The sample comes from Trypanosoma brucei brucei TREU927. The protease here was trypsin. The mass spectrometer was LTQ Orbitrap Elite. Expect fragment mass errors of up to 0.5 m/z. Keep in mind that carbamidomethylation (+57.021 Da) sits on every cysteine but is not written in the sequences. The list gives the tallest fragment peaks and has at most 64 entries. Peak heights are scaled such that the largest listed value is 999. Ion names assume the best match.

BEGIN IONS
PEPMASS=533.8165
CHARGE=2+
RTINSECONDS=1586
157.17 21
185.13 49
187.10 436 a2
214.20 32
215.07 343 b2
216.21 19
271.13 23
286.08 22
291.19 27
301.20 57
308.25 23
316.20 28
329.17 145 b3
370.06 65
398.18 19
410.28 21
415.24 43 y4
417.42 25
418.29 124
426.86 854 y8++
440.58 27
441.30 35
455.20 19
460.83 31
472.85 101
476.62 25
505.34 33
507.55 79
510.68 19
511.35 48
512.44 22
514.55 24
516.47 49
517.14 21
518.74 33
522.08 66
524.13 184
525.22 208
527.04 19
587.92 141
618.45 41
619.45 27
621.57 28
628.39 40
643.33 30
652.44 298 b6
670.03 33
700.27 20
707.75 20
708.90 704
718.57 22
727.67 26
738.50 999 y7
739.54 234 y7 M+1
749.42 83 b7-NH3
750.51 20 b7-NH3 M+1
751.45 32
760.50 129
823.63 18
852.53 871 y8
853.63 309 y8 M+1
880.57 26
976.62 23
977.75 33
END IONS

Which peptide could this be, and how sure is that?
#1 TLNPLLNGPK | very strong